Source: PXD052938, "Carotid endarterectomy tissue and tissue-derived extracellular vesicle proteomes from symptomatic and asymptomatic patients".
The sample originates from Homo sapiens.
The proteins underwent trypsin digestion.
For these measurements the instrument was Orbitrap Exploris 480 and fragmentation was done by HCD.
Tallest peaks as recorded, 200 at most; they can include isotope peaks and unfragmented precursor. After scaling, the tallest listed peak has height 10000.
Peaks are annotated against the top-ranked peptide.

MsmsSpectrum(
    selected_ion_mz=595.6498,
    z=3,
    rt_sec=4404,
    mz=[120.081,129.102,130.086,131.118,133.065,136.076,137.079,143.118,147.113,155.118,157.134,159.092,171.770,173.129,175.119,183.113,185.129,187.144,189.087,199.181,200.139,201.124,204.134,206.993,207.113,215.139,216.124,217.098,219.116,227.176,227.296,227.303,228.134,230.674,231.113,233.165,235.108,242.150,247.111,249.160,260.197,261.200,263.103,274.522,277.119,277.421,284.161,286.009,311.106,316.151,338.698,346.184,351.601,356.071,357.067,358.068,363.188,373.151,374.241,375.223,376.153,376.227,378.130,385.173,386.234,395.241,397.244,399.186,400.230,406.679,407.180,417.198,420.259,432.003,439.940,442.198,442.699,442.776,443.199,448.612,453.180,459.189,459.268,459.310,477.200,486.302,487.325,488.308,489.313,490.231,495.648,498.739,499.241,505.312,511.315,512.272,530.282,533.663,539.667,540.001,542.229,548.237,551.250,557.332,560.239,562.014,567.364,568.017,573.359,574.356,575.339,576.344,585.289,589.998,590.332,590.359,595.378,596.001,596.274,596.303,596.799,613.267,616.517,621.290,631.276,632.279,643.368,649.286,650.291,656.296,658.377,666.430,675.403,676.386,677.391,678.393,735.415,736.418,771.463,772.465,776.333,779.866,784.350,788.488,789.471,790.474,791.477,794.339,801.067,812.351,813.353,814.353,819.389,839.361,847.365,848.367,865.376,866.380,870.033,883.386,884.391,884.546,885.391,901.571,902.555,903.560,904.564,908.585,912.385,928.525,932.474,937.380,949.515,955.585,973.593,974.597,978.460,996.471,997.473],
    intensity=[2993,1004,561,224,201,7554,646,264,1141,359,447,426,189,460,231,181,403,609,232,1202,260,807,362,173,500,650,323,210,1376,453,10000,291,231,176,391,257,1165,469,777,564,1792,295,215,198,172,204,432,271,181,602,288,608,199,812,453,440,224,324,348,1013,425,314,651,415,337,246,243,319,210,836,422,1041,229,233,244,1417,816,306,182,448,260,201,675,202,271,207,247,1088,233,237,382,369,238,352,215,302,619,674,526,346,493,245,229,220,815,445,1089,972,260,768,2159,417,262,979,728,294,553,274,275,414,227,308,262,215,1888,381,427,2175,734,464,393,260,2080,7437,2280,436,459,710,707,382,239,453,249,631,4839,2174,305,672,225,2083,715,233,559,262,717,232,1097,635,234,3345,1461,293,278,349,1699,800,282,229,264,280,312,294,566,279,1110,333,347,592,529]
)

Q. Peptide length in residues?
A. Number of residues: 16.

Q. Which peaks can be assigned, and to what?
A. y(1)+ at 147.113, y(2)+ at 260.197, y(3)+ at 375.223, y(4)+ at 488.308, y(5)+ at 575.339, y(6)+ at 676.386, y(6)++ at 338.698, y(7)+ at 789.471, y(7)++ at 395.241, y(8)+ at 902.555, y(9)+ at 973.593, b(2)+ at 247.111, b(3)+ at 376.153, b(4)+ at 477.200, b(6)+ at 649.286, b(7)+ at 812.351, b(8)+ at 883.386, b(9)+ at 996.471, y(1)-H2O+ at 129.102, y(1)-NH3+ at 130.086, y(5)-H2O+ at 557.332, y(6)-H2O+ at 658.377, y(7)-H2O+ at 771.463, y(7)-H2O++ at 386.234, y(8)-H2O+ at 884.546, y(8)-H2O++ at 442.776, y(9)-H2O+ at 955.585, b(2)-CH4SO+ at 183.113, b(4)-H2O+ at 459.189, b(5)-H2O+ at 560.239, b(6)-CH4SO+ at 585.289, b(6)-H2O+ at 631.276, b(7)-H2O+ at 794.339, b(8)-CH4SO+ at 819.389, b(8)-H2O+ at 865.376, b(9)-CH4SO+ at 932.474, b(9)-H2O+ at 978.460, a(2)+ at 219.116, a(6)+ at 621.290, a(7)+ at 784.350, AL-CO internal at 157.134, SL-CO internal at 173.129, AL internal at 185.129, LT-CO internal at 187.144, TS internal at 189.087, LL-CO internal at 199.181, SL internal at 201.124, AY-CO internal at 207.113, LT internal at 215.139, LL internal at 227.176, AY internal at 235.108, SLN(deam) internal at 316.151, TSLN(deam) internal at 417.198, imm Y at 136.076, imm Y 13C at 137.079, y(2)+ 13C at 261.200, y(3)+ 13C at 376.227, y(4)+ 13C at 489.313, y(5)+ 13C at 576.344, b(6)-H2O+ 13C at 632.279, b(6)+ 13C at 650.291, y(6)+ 13C at 677.391, y(6)+ 13C2 at 678.393, y(7)-H2O+ 13C at 772.465, y(7)+ 13C at 790.474, y(7)+ 13C2 at 791.477, b(7)+ 13C at 813.353, b(7)+ 13C2 at 814.353, b(8)-H2O+ 13C at 866.380, b(8)+ 13C at 884.391, b(8)+ 13C2 at 885.391, y(8)+ 13C at 903.560, y(8)+ 13C2 at 904.564, y(9)+ 13C at 974.597, b(9)+ 13C at 997.473

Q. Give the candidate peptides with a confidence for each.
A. M(ox)VETTAYALLTSLN(deam)LK (0.99)

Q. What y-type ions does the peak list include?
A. y1, y2, y3, y4, y5, y6, y7, y8 and y9.

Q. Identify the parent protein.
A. Complement C5 (C5, P01031), residues 1247 to 1262.

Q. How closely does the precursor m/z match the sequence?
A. A theoretical m/z of 595.6499 puts the error at -0.1 ppm.

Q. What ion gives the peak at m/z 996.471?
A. The identity of the m/z 996.471 peak is b(9)+: the first 9 residues (MVETTAYAL), charge 1+.